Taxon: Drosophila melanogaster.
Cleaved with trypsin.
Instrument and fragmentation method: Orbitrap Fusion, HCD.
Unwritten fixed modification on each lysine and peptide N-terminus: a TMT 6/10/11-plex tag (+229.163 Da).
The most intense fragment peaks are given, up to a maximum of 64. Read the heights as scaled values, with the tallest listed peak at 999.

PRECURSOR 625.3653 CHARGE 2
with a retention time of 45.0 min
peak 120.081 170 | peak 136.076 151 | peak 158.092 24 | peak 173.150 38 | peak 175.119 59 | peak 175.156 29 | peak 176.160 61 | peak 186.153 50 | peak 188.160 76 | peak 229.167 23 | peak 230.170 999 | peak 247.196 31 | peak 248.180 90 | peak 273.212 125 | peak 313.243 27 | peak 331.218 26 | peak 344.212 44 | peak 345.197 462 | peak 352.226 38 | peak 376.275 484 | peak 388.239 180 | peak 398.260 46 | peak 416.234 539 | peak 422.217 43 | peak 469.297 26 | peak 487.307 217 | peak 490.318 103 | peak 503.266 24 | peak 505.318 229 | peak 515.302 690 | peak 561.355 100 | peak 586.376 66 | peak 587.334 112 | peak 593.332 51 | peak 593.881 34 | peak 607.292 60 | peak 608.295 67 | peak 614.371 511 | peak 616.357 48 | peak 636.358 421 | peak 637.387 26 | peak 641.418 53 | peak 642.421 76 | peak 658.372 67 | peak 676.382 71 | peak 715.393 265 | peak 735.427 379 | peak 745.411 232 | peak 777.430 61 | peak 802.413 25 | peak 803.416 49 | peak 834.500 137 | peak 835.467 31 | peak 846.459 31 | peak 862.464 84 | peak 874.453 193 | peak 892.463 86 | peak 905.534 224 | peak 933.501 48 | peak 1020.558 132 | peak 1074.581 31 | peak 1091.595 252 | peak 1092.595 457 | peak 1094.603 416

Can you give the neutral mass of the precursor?
1248.716 Da. Working: subtract the proton mass 1.00728 from the m/z, then multiply by 2.

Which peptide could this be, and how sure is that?
DAVVMEK
Est. probability: 99%
Could also be: none

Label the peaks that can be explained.
| m/z | ion |
|---|---|
| 376.275 | y1 +K |
| 505.318 | y2 +E |
| 636.358 | y3 +M |
| 735.427 | y4 +V |
| 834.500 | y5 +V |
| 905.534 | y6 +A |
| 345.197 | b1 +D |
| 416.234 | b2 +A |
| 515.302 | b3 +V |
| 614.371 | b4 +V |
| 745.411 | b5 +M |
| 874.453 | b6 +E |
| 388.239 | a2 |
| 487.307 | a3 |
| 586.376 | a4 |
| 846.459 | a6 |
| 616.357 | precursor-H2O++ |
| 230.170 | cleaved tag |

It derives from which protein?
Zinc finger protein su(Hw) (su(Hw), P08970), residues 265 to 271.

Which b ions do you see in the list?
b1, b2, b3, b4, b5 and b6.